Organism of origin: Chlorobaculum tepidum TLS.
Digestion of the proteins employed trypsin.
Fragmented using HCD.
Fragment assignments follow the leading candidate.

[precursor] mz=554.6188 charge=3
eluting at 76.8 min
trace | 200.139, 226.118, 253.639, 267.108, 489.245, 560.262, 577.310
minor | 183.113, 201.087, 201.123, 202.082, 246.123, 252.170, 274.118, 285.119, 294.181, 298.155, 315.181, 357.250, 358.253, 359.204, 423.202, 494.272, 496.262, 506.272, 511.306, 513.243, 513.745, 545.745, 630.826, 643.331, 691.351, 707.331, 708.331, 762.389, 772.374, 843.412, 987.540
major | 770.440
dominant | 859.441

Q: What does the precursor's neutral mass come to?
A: Taking the proton mass 1.00728 off the m/z and then multiplying by 3 gives 1660.835 Da.

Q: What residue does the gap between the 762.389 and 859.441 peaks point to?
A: The spacing of 97.052 matches proline (P), whose residue mass is 97.053.

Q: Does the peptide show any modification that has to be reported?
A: None.

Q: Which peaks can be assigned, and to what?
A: 506.272 y4, 253.639 y4++, 577.310 y5 +A, 691.351 y6 +N, 762.389 y7 +A, 859.441 y8 +P, 987.540 y9 +K, 494.272 y9++, 630.826 y11++ +SW, 202.082 b2 +NS, 489.245 y4-NH3, 285.119 b3-H2O, 183.113 int. TV-H2O, 201.123 int. TV, 246.123 int. SW-CO, 274.118 int. SW, 315.181 int. WK

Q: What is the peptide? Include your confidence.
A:
1) NSTVSWKPANAPAYR, probability 99%

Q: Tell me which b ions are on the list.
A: b2.

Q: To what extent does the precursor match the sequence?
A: The calculated value is m/z 554.6180, and the resulting error is +1.5 ppm.

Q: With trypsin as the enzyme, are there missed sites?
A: No, none.

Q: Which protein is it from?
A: Translocation and assembly module TamB C-terminal domain-containing protein (CT0208, Q8KFW2), residues 160 to 174.